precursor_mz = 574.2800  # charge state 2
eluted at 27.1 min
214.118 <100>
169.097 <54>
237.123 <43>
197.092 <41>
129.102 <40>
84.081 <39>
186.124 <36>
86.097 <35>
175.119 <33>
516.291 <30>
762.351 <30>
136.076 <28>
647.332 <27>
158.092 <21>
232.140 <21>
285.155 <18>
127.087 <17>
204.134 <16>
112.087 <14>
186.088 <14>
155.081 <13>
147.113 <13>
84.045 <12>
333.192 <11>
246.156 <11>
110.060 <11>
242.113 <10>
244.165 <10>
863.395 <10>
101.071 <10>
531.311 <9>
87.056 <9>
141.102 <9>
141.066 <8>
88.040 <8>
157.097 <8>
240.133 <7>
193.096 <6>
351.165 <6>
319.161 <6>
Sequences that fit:
1) VNATDMNNLR, 99%
Theoretical neutral mass: 1146.5452 Da | Matched intensity: 51% | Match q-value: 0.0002 | From protein: Alanine--tRNA ligase (alaS, A0A0B6ATM3) | Neutral mass: 1146.545 Da
Marked peaks:
214.118 <100> b2
169.097 <54> unknown
237.123 <43> unknown
197.092 <41> b2-NH3
129.102 <40> unknown
84.081 <39> unknown
186.124 <36> a2
86.097 <35> imm L/I
175.119 <33> y1
516.291 <30> y4
762.351 <30> y6
136.076 <28> unknown
647.332 <27> y5
158.092 <21> y1-NH3
232.140 <21> unknown
285.155 <18> b3
127.087 <17> unknown
204.134 <16> unknown
112.087 <14> imm R-NH3
186.088 <14> internal NA
155.081 <13> unknown
147.113 <13> unknown
84.045 <12> unknown
333.192 <11> unknown
246.156 <11> unknown
110.060 <11> unknown
242.113 <10> unknown
244.165 <10> unknown
863.395 <10> y7
101.071 <10> unknown
531.311 <9> unknown
87.056 <9> imm N
141.102 <9> unknown
141.066 <8> unknown
88.040 <8> imm D
157.097 <8> unknown
240.133 <7> unknown
193.096 <6> unknown
351.165 <6> unknown
319.161 <6> unknown

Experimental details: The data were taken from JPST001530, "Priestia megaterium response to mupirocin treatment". Species: Priestia megaterium NBRC 15308 = ATCC 14581. Conditions of this sample: strain: NBRC 15308 (ATCC 14581). Protein cleavage by trypsin. Recorded on Q Exactive.